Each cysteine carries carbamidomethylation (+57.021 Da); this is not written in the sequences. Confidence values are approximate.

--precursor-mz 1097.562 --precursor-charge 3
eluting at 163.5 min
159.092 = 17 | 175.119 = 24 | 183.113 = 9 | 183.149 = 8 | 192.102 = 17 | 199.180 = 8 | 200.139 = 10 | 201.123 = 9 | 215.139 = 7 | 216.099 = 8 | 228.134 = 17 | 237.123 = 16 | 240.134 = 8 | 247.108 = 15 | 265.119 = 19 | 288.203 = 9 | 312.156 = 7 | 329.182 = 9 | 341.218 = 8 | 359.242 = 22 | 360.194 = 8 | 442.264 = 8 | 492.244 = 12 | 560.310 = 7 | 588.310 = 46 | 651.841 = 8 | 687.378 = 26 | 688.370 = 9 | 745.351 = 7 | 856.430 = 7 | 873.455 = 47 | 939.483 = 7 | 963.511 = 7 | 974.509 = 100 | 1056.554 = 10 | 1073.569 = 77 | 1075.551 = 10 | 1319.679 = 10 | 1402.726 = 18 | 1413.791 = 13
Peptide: YTLNILEDLGDGQKVNDDTIVTWVNDALR
Probability: 0.90
Competing matches: none close
Elemental formula: C144H228N38O50; Cleavages seen: 12 of 28; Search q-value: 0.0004; Stretches of unproven order: Y1-T2, L3-N4, I5-L9, G10-D17, D18-I20, N25-D26
Ion assignments: 175.119 -> y1 +R, 288.203 -> y2 +L, 359.242 -> y3 +A, 588.310 -> y5 +ND, 687.378 -> y6 +V, 873.455 -> y7 +W, 974.509 -> y8 +T, 1073.569 -> y9 +V, 1402.726 -> y12 +DTI, 265.119 -> b2 +YT, 492.244 -> b4 +LN, 1075.551 -> b9, 856.430 -> y7-NH3, 1056.554 -> y9-NH3, 247.108 -> b2-H2O, 360.194 -> b3-H2O, 237.123 -> a2, 183.113 -> int VT-H2O, 200.139 -> int LN-CO, 201.123 -> int VT, 215.139 -> int TL, 228.134 -> int LN, 329.182 -> int TLN, 341.218 -> int LNI, 442.264 -> int TLNI, 159.092 -> immonium W

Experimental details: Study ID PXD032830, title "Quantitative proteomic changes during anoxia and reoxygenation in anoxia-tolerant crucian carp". The study asks how the proteome of the anoxia-tolerant crucian carp responds to anoxia and reoxygenation. Brain, heart and liver from fish kept in normoxia, five days of anoxia, or five days of anoxia plus one day of reoxygenation (six fish per group) were analysed by label-free proteomics. Sample details: organism: Carassius carassius. Proteins were subjected to digestion with trypsin. Instrument = Q Exactive.